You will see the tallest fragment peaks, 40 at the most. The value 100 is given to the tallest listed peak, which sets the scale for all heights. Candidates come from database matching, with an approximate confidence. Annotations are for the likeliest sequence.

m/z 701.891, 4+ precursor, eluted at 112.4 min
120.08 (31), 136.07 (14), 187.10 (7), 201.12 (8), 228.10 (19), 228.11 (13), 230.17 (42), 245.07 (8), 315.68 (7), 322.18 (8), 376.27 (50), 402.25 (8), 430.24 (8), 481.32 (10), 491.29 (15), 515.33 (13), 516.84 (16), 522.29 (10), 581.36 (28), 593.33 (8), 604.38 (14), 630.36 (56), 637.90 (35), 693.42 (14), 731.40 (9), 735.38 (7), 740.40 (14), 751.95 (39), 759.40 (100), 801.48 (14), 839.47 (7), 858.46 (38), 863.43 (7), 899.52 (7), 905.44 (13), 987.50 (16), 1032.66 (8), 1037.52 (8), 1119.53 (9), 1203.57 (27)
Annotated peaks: {"376.27": "y1 +K(tmt)", "491.29": "y2 +D", "604.38": "y3 +L", "481.32": "y4++ +K(tmt)", "1032.66": "y5 +A", "516.84": "y5++", "581.36": "y6++ +E", "637.90": "y7++ +I", "751.95": "y9++ +VE", "801.48": "y10++ +V", "402.25": "b2 +(tmt)-AT", "515.33": "b3 +I", "630.36": "b4 +D", "759.40": "b5 +E", "858.46": "b6 +V", "987.50": "b7 +E", "1203.57": "b9 +TD", "693.42": "y8-H2O++", "731.40": "a5", "245.07": "internal DE", "230.17": "cleaved tag"}
Candidates, best first:
* (tmt)-ATIDEVETDVVEIEAK(tmt)LDK(tmt) (99%)
Chemical formula: C115[13C]12H213N24[15N]3O42
Theoretical neutral mass: 2803.5675 Da
Matched intensity: 73%
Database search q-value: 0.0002
Source protein: Arf-GAP with coiled-coil, ANK repeat and PH domain-containing protein (Acap3, Q6NXL5)
Organism: Mus musculus
Order not shown by the fragments: A1-T2, T8-D9, V11-E12

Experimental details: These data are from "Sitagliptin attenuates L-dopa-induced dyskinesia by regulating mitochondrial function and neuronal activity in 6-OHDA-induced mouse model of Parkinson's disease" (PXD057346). This one is from Mus musculus. Experimental condition: run type: fraction series; material: striatum; mixed conditions: vehicle + L-dopa and sitagliptin + L-dopa; fraction: fraction 09. Protein digestion was performed with trypsin. MS instrument: Orbitrap Exploris 240 | fragmentation: HCD.